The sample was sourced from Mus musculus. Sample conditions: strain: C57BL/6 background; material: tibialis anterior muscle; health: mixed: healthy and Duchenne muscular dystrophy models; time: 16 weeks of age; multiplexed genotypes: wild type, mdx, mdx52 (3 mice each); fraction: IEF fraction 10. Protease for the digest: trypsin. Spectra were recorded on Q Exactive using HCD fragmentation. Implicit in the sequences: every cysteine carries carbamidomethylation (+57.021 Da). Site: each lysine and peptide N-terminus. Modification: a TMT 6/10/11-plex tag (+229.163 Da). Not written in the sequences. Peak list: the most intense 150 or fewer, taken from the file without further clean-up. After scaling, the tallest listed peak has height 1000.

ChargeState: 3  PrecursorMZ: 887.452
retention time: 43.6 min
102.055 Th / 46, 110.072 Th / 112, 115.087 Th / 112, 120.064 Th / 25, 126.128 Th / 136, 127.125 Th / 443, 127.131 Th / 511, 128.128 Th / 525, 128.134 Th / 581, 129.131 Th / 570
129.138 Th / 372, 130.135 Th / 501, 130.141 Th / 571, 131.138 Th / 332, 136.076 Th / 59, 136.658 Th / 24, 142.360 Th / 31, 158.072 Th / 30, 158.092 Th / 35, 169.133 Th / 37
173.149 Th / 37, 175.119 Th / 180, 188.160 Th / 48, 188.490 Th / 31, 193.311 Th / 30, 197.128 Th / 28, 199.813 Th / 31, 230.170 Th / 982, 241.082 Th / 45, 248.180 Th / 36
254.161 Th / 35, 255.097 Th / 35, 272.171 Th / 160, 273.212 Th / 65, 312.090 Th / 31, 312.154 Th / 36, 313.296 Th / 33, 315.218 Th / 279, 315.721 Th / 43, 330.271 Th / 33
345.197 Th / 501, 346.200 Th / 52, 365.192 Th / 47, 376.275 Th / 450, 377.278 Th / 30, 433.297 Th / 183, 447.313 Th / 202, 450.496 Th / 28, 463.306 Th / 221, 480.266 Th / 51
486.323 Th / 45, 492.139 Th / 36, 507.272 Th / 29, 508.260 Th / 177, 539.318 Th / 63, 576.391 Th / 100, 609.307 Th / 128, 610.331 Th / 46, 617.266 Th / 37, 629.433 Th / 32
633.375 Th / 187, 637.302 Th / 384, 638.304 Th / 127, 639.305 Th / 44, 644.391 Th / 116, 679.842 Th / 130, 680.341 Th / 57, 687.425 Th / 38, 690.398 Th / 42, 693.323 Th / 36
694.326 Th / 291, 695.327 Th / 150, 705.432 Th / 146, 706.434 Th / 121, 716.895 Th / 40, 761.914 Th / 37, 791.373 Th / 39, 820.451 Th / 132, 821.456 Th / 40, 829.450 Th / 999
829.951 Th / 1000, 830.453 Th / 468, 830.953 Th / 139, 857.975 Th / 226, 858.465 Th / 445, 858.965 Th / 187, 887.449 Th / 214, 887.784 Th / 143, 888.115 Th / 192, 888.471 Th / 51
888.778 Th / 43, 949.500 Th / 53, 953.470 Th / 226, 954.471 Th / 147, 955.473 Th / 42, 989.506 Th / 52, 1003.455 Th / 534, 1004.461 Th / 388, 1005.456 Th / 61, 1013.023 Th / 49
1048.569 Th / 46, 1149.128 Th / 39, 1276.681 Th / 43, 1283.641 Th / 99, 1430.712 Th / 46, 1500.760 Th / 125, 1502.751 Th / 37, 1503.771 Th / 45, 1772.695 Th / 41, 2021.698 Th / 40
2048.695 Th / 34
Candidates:
* DYQ(+0.98)GPPDPQRVEVEDEISK | 0.99
Formula: C110[13C]8H184N26[15N]2O41; Bond coverage: 14 of 18; Protein: Myomesin-3 (Myom3, A2ABU4); Precursor neutral mass: 2659.334 Da
Labelled peaks: E immonium (102.055), reporter (126.128), reporter (127.125), reporter (127.131), reporter (128.128), reporter (128.134), reporter (129.131), reporter (129.138), reporter (130.135), reporter (130.141), reporter (131.138), Y immonium (136.076), tag ion (230.170), b1 (345.197), b1 13C (346.200), y1 (376.275), y1 13C (377.278), y2 (463.306), a2 (480.266), b2 (508.260), y3 (576.391), a3 (609.307), int(PQRVE) (610.331), b3 (637.302), b3 13C (638.304), b3 13C2 (639.305), y4-18 (687.425), b4 (694.326), b4 13C (695.327), y4 (705.432), y4 13C (706.434), y10^2+ (716.895), b5 (791.373), y12^2+ (829.450), y12^2+ 13C (829.951), y12^2+ 13C2 (830.453), y12^2+ 13C3 (830.953), prec^3+ (887.449), prec^3+ 13C (887.784), prec^3+ 13C2 (888.115), y6 (949.500), b7 (1003.455), b7 13C (1004.461), y7 (1048.569), y9 (1276.681)